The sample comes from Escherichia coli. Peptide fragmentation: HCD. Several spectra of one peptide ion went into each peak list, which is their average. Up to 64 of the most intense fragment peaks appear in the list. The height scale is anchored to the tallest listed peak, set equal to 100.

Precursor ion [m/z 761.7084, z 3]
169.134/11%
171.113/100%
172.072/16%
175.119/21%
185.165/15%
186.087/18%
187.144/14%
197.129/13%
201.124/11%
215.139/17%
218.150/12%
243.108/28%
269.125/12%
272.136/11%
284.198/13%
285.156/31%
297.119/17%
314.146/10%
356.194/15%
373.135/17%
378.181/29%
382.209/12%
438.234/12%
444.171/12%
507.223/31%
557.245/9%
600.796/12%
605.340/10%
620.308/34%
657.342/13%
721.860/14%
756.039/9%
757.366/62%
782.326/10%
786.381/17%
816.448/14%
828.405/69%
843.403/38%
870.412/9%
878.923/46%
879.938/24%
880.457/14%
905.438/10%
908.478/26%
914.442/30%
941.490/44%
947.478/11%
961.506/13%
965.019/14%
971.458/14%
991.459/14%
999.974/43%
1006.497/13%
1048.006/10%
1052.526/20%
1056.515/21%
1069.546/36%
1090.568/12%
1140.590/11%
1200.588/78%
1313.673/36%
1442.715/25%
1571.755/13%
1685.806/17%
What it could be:
1. AVLGN(+0.98)AANEEIMQLAHLEC(+57.02)AK - confident
Formula: C96H159N27O33S2
What each peak is: 218.150 = y2 +AK, 378.181 = y3 +C(+57.02), 507.223 = y4 +E, 620.308 = y5 +L, 757.366 = y6 +H, 828.405 = y7 +A, 941.490 = y8 +L, 1069.546 = y9 +Q, 1200.588 = y10 +M, 600.796 = y10++, 1313.673 = y11 +I, 657.342 = y11++, 1442.715 = y12 +E, 721.860 = y12++, 1571.755 = y13 +E, 786.381 = y13++, 1685.806 = y14 +N, 843.403 = y14++, 878.923 = y15++ +A, 914.442 = y16++ +A, 171.113 = b2 +AV, 284.198 = b3 +L, 201.124 = y2-NH3, 1052.526 = y9-NH3, 870.412 = y15-NH3++, 905.438 = y16-H2O++, 991.459 = y18-H2O++, 1048.006 = y19-H2O++, 438.234 = b5-H2O, 756.039 = prec-NH3+++, 186.087 = internal AN, 373.135 = internal NEE, 444.171 = internal ANEE